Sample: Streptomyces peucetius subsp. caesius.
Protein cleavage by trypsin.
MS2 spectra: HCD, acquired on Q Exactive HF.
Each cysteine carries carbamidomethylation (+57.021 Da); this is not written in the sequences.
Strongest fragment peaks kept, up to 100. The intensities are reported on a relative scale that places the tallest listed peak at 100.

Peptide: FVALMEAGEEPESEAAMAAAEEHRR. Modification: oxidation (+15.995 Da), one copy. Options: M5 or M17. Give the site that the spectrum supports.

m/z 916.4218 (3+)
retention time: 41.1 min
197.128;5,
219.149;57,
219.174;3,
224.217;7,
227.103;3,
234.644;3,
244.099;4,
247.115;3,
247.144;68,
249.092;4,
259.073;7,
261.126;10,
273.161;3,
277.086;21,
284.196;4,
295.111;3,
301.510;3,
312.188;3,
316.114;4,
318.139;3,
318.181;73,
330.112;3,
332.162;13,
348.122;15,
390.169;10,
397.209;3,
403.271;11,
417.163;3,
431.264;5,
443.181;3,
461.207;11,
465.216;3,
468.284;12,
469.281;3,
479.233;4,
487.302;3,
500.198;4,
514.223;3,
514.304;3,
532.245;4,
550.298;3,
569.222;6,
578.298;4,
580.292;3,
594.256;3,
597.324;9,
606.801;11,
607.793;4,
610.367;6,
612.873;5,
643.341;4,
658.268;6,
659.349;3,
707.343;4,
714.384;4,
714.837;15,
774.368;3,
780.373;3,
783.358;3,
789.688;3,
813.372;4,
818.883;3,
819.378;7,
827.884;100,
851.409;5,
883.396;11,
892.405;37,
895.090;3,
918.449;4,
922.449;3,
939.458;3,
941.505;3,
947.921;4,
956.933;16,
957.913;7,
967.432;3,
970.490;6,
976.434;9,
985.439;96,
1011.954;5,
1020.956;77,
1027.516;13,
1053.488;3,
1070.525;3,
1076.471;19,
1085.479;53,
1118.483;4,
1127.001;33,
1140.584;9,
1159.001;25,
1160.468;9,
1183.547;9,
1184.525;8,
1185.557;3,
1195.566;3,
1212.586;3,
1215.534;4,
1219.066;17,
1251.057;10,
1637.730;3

Supporting ion data: y15^2 at 827.884, y18^2 at 985.439 and y19^2 at 1020.956. Fit: M5, not M17. The position is M5, as in FVALM[+15.9949]EAGEEPESEAAMAAAEEHRR.

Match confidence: very strong, 99%
Identified fragments:
219.149,a2
227.103,EP internal
234.644,y3^2
247.144,b2
249.092,M[+15.9949]E-CO internal
259.073,M[+15.9949]E-H2O internal
261.126,LM[+15.9949] internal
277.086,M[+15.9949]E internal
284.196,VAL internal
316.114,GEE internal
318.181,b3
330.112,M[+15.9949]EA-H2O internal
332.162,ALM[+15.9949] internal
348.122,M[+15.9949]EA internal
390.169,LM[+15.9949]E internal
403.271,a4
417.163,ESEA internal
431.264,b4
443.181,EPES internal
461.207,ALM[+15.9949]E internal
468.284,y3
514.304,b5-CH4SO
578.298,b5
580.292,y4-NH3
597.324,y4
606.801,y11^2
643.341,b6-CH4SO
707.343,b6
714.384,b7-CH4SO
714.837,y13^2
780.373,y6-NH3
818.883,y15-H2O^2
819.378,y15-NH3^2
827.884,y15^2
851.409,y7-NH3
883.396,y16-H2O^2
892.405,y16^2
895.090,p-CH4SO^3
922.449,y8-NH3
947.921,y17-H2O^2
956.933,y17^2
976.434,y18-H2O^2
985.439,y18^2
1011.954,y19-H2O^2
1020.956,y19^2
1053.488,y9-NH3
1070.525,y9
1076.471,y20-H2O^2
1085.479,y20^2
1127.001,y21-CH4SO^2
1159.001,y21^2
1195.566,y11-NH3
1212.586,y11
1215.534,y22^2
1251.057,y23^2
1637.730,y15-NH3